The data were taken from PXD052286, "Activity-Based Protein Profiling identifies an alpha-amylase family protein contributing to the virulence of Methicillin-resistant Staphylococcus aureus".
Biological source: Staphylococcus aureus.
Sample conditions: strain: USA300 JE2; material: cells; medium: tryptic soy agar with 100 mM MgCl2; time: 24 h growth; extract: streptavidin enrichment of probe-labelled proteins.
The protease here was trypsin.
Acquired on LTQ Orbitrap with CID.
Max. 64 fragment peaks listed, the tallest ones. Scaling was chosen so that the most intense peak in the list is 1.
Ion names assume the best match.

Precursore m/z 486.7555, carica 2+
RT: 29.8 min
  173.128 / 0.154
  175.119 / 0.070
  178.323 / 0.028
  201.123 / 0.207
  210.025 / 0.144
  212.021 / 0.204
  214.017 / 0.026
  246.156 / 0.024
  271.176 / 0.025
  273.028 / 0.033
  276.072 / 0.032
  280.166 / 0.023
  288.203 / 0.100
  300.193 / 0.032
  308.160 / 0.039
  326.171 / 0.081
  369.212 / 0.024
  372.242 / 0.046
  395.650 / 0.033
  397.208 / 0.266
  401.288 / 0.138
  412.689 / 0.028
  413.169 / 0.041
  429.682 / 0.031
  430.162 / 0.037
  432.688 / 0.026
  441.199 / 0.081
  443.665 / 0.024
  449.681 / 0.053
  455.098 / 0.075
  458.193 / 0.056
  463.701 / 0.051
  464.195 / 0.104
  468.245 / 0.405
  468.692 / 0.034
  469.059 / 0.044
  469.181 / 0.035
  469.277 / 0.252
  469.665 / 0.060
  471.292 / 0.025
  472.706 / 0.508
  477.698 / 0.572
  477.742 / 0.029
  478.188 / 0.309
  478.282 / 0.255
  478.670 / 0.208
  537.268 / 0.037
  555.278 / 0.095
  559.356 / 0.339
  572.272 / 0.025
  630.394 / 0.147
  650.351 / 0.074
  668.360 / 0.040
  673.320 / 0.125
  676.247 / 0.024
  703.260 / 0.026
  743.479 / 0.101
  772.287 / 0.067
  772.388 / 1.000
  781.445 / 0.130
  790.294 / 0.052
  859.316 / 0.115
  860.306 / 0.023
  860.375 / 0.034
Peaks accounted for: y6 = 772.388 | b2 = 201.123 | a2 = 173.128 | y5 = 673.320 | b3 = 300.193 | y4 = 572.272
Interpretation: TVVTDYFK (more likely than not)
Observed mass: 971.496 Da